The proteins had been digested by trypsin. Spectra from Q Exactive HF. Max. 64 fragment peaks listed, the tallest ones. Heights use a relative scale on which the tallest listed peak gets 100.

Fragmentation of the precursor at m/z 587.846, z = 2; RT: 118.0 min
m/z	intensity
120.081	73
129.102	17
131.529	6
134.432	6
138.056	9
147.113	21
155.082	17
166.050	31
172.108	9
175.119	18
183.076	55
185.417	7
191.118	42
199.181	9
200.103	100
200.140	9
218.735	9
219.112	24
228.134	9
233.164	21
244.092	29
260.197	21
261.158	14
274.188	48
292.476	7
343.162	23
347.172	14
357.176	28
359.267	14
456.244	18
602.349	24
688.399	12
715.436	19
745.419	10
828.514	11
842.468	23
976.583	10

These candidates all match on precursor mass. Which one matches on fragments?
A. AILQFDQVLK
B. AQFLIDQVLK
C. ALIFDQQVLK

Option B. Looking at matched b and y ions, we get 4 for A, 8 for B and 3 for C.

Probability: 0.99
Peaks accounted for: 200.10 (b2+), 120.08 (Imm-F), 183.08 (b2-NH3+), 244.09 (internal DQ), 357.18 (internal IDQ), 602.35 (y5+), 343.16 (internal DQV), 147.11 (y1+), 233.16 (internal FL-CO), 260.20 (y2+), 715.44 (y6+), 456.24 (internal IDQV), 129.10 (y1-H2O+), 347.17 (b3+), 261.16 (internal FL), 359.27 (y3+), 828.51 (y7+), 172.11 (a2+), 228.13 (internal QV), 200.14 (internal QV-CO)